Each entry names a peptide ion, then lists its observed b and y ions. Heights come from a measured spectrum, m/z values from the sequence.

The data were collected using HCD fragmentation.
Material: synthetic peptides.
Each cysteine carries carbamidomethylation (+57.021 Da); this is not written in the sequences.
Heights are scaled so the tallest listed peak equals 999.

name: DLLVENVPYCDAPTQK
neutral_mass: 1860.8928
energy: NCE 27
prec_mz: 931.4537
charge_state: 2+
masses: [147.113, 229.118, 275.171, 342.202, 376.219, 441.271, 473.272, 540.245, 544.309, 570.313, 659.336, 684.356, 783.425, 819.367, 982.430, 1079.483, 1178.551, 1292.594, 1421.637, 1520.705]
heights: [10, 260, 10, 380, 20, 120, 230, 30, 100, 60, 30, 80, 200, 50, 30, 999, 80, 100, 130, 40]
ann: ["y(1)", "b(2)", "y(2)", "b(3)", "y(3)", "b(4)", "y(4)", "y(9)++", "y(5)", "b(5)", "y(6)", "b(6)", "b(7)", "y(7)", "y(8)", "y(9)", "y(10)", "y(11)", "y(12)", "y(13)"]

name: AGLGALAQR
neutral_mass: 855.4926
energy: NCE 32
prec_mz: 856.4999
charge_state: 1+
masses: [175.119, 242.150, 299.171, 303.178, 370.208, 374.215, 483.293, 554.330, 682.388]
heights: [999, 160, 200, 160, 769, 200, 420, 310, 150]
ann: ["y(1)", "b(3)", "b(4)", "y(2)", "b(5)", "y(3)", "b(6)", "b(7)", "b(8)"]

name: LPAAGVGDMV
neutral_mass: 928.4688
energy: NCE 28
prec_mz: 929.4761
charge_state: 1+
masses: [211.144, 249.127, 282.181, 353.218, 410.240, 421.175, 509.308, 520.244, 566.330, 577.265, 648.302, 681.357, 719.339, 812.397, 816.392]
heights: [180, 130, 270, 340, 529, 80, 999, 100, 230, 310, 410, 969, 100, 500, 769]
ann: ["b(2)", "y(2)", "b(3)", "b(4)", "b(5)", "y(4)", "b(6)", "y(5)", "b(7)", "y(6)", "y(7)", "b(8)", "y(8)", "b(9)", "y(9)"]

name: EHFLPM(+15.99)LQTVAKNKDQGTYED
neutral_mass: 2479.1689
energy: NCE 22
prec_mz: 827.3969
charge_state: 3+
masses: [267.109, 414.177, 527.261, 734.849, 977.465, 1034.007, 1107.541]
heights: [555, 333, 222, 666, 999, 333, 666]
ann: ["b(2)", "b(3)", "b(4)", "y(13)++", "y(17)++", "y(18)++", "y(19)++"]

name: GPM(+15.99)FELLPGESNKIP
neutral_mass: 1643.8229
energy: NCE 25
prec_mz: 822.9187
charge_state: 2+
masses: [116.071, 229.155, 302.117, 357.250, 449.185, 558.325, 578.228, 691.312, 708.845, 744.389, 765.387, 804.396, 841.441, 901.449, 954.525, 1067.609, 1087.513, 1174.545, 1196.652, 1288.588, 1343.721, 1416.683, 1490.756, 1529.767]
heights: [80, 60, 70, 10, 60, 20, 130, 250, 180, 30, 999, 679, 490, 20, 110, 70, 40, 20, 30, 30, 30, 50, 20, 40]
ann: ["y(1)", "y(2)", "b(3)", "y(3)", "b(4)", "y(5)", "b(5)", "b(6)", "b(13)++", "y(7)", "b(14)++", "b(7)", "y(8)", "b(8)", "y(9)", "y(10)", "b(10)", "b(11)", "y(11)", "b(12)", "y(12)", "b(13)", "y(13)", "b(14)"]

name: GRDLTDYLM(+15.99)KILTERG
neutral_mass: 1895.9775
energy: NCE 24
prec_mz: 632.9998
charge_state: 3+
masses: [232.140, 408.751, 462.231, 467.735, 482.268, 538.810, 541.253, 575.315, 605.300, 620.342, 658.315, 661.842, 688.399, 718.384, 784.921, 816.494, 821.379, 842.435, 934.463, 963.529, 1081.498]
heights: [75, 189, 226, 113, 170, 57, 151, 641, 207, 999, 679, 735, 547, 226, 75, 226, 151, 75, 245, 94, 226]
ann: ["y(2)", "y(7)++", "y(4)", "b(8)++", "y(8)++", "y(9)++", "b(9)++", "y(5)", "b(10)++", "y(10)++", "b(6)", "b(11)++", "y(6)", "b(12)++", "y(13)++", "y(7)", "b(7)", "y(14)++", "b(8)", "y(8)", "b(9)"]

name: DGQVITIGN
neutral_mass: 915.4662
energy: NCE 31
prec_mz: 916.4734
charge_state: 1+
masses: [133.061, 173.056, 190.082, 301.114, 303.166, 400.183, 404.214, 513.267, 517.298, 614.314, 727.398]
heights: [30, 50, 140, 999, 130, 759, 70, 130, 80, 160, 50]
ann: ["y(1)", "b(2)", "y(2)", "b(3)", "y(3)", "b(4)", "y(4)", "b(5)", "y(5)", "b(6)", "b(7)"]

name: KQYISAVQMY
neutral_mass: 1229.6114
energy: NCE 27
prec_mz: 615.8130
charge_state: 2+
masses: [182.081, 257.161, 313.122, 346.192, 395.727, 441.180, 459.756, 525.276, 533.308, 540.249, 620.340, 691.377, 698.318, 790.446, 918.504, 1049.545]
heights: [509, 30, 500, 30, 180, 100, 70, 50, 170, 20, 60, 559, 20, 579, 999, 210]
ann: ["y(1)", "b(2)", "y(2)", "b(6)++", "b(7)++", "y(3)", "b(8)++", "b(9)++", "b(4)", "y(4)", "b(5)", "b(6)", "y(6)", "b(7)", "b(8)", "b(9)"]

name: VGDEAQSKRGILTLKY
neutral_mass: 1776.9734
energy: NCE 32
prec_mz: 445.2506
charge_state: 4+
masses: [157.097, 182.081, 272.124, 310.176, 401.167, 423.260, 459.945, 482.303, 502.959, 541.302, 546.350, 560.309, 589.866, 637.392, 653.896, 678.367, 689.414, 753.936]
heights: [130, 759, 40, 410, 20, 60, 110, 40, 190, 220, 30, 999, 240, 60, 230, 10, 390, 190]
ann: ["b(2)", "y(1)", "b(3)", "y(2)", "b(4)", "y(3)", "y(12)+++", "y(8)++", "y(13)+++", "y(14)+++", "y(9)++", "y(15)+++", "y(10)++", "y(5)", "y(11)++", "b(13)++", "y(12)++", "y(13)++"]

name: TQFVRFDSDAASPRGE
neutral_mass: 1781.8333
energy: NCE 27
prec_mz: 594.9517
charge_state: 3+
masses: [229.622, 230.114, 273.138, 308.656, 377.182, 447.727, 458.236, 545.268, 548.757, 584.275, 616.305, 619.794, 654.302, 687.342, 703.837, 777.371, 802.369, 841.400, 889.401, 894.447, 1096.506, 1167.543]
heights: [30, 370, 30, 10, 40, 10, 150, 230, 100, 50, 210, 10, 60, 100, 150, 999, 30, 30, 30, 20, 40, 20]
ann: ["y(4)++", "b(2)", "y(5)++", "y(6)++", "b(3)", "b(7)++", "y(4)", "y(5)", "b(9)++", "b(10)++", "y(6)", "b(11)++", "y(12)++", "y(7)", "y(13)++", "y(14)++", "y(8)", "y(15)++", "y(9)", "b(7)", "b(9)", "b(10)"]

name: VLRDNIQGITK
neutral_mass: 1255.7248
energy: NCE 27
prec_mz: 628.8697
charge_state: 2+
masses: [147.113, 248.160, 361.245, 418.266, 448.751, 484.288, 505.293, 522.793, 546.325, 555.817, 711.415, 773.452, 839.473, 888.479, 896.495, 1009.579, 1110.627]
heights: [360, 919, 60, 250, 170, 100, 80, 60, 70, 210, 220, 80, 440, 70, 599, 999, 440]
ann: ["y(1)", "y(2)", "y(3)", "y(4)", "b(8)++", "b(4)", "b(9)++", "y(9)++", "y(5)", "b(10)++", "b(6)", "y(7)", "b(7)", "y(8)", "b(8)", "b(9)", "b(10)"]

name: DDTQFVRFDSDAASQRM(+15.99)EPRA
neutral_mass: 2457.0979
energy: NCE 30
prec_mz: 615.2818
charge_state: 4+
masses: [231.061, 332.109, 343.209, 460.167, 495.743, 531.261, 566.780, 584.941, 606.270, 617.964, 619.287, 624.294, 666.987, 667.810, 709.673, 725.323, 743.355, 781.698, 790.357, 798.857]
heights: [280, 70, 330, 40, 40, 80, 280, 280, 60, 380, 30, 70, 999, 200, 579, 70, 639, 90, 50, 90]
ann: ["b(2)", "b(3)", "y(3)", "b(4)", "y(8)++", "y(9)++", "y(10)++", "y(15)+++", "b(10)++", "y(16)+++", "y(5)", "y(11)++", "y(17)+++", "y(12)++", "y(18)+++", "y(13)++", "y(19)+++", "y(20)+++", "b(20)+++", "y(14)++"]